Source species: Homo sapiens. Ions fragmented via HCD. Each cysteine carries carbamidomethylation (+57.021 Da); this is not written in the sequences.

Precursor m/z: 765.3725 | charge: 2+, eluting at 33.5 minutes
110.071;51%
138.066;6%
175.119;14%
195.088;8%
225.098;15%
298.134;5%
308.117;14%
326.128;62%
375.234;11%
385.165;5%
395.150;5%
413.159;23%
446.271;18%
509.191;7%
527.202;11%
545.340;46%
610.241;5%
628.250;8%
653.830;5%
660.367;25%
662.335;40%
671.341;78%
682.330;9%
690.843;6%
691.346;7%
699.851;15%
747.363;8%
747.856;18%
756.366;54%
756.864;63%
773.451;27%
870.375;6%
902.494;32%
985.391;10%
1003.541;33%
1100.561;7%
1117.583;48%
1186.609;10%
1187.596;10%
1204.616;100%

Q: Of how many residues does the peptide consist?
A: It has 14 residues.

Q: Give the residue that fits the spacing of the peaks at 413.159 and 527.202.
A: A difference of 114.043 is observed; it matches asparagine (N), residue mass 114.043.

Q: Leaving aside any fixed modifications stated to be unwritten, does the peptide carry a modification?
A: No modification to report.

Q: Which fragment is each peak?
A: 175.119 -> y1, 375.234 -> y3, 446.271 -> y4, 545.340 -> y5, 660.367 -> y6, 773.451 -> y7, 902.494 -> y8, 1003.541 -> y9, 1117.583 -> y10, 1204.616 -> y11, 671.341 -> y12(2+), 699.851 -> y13(2+), 326.128 -> b3, 413.159 -> b4, 527.202 -> b5, 628.250 -> b6, 870.375 -> b8, 1100.561 -> y10-NH3, 1186.609 -> y11-H2O, 1187.596 -> y11-NH3, 662.335 -> y12-H2O(2+), 690.843 -> y13-H2O(2+), 308.117 -> b3-H2O, 395.150 -> b4-H2O, 509.191 -> b5-H2O, 610.241 -> b6-H2O, 298.134 -> a3, 385.165 -> a4, 756.366 -> parent-H2O(2+), 756.864 -> parent-NH3(2+), 195.088 -> internal GH, 225.098 -> internal HS, 110.071 -> imm(H), 691.346 -> y13-H2O(2+)+i

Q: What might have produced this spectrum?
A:
  MGHSNTEIDVASLR (prob. 99%)

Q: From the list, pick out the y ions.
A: y1, y3, y4, y5, y6, y7, y8, y9, y10, y11, y12 and y13.

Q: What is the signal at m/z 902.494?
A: Peak at m/z 902.494, assigned y8: the last 8 residues (EIDVASLR), charge 1+.

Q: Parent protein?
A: Adenosylhomocysteinase 3 (AHCYL2, Q96HN2), residues 478 to 491.